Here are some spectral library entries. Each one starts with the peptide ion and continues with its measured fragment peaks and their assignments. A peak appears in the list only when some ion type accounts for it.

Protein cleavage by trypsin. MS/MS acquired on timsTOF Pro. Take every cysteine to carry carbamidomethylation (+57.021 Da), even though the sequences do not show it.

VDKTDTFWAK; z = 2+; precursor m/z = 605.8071
404.229 51 y3
550.225 13 internal DTFW
551.286 10 y4
642.311 20 b6-18
652.344 37 y5
660.318 14 b6
767.367 63 y6
789.374 13 b7-18
850.412 13 y7-18
868.415 100 y7
996.507 92 y8
1111.534 38 y9
1210.612 71 p
P(correct): 0.99

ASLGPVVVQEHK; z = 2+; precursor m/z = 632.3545
284.173 5 y2
395.166 4 internal QEH
395.199 4 y3-18
413.212 9 y3
426.271 4 internal VVVQ
456.241 5 internal VVQE
494.231 7 internal VQEH
523.259 4 y4-18
524.246 6 y4-17
525.303 3 b6
541.269 27 y4
596.831 7 y11^2
622.323 5 y5-18
624.370 4 b7
640.339 57 y5
652.363 10 internal PVVVQE
739.406 84 y6
838.475 30 y7
935.528 87 y8
974.533 8 y9-18
992.548 100 y9
1105.633 19 y10
P(correct): 0.99

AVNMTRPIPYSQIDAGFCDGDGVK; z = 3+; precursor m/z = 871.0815
476.213 11 internal PYSQ
673.339 20 b6
679.846 37 b12^2
682.296 8 y13-18^2
704.322 24 internal PYSQID
750.303 29 y7
855.486 10 a8
883.478 100 b8
897.375 24 y8
954.393 64 y9
980.530 14 b9
1025.434 35 y10
1115.599 15 a10
1140.457 73 y11
1143.596 12 b10
1253.542 38 y12
1340.673 36 b12-18
1358.685 19 b12
1381.596 8 y13
1451.615 8 y14-17
1468.635 12 y14
1471.775 35 b13
1568.784 8 b14-18
1586.797 18 b14
1657.829 14 b15
1710.725 14 y16-18
1714.858 14 b16
1728.747 33 y16
2196.037 11 y20
2327.076 11 y21
2441.120 36 y22
P(correct): 0.99

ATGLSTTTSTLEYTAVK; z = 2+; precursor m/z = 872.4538
315.201 33 a4
343.195 23 b4
402.232 15 a5
412.218 10 b5-18
418.262 15 y4
430.227 15 b5
503.281 11 a6
513.262 21 b6-18
531.276 12 b6
581.325 27 y5
614.311 22 b7-18
710.368 32 y6
786.411 12 y15^2
823.455 25 y7
836.929 13 y16^2
924.498 30 y8
1011.532 51 y9
1112.580 73 y10
1213.627 75 y11
1314.672 52 y12
1401.707 45 y13
1409.658 13 b14-18
1743.894 100 p
P(correct): 0.99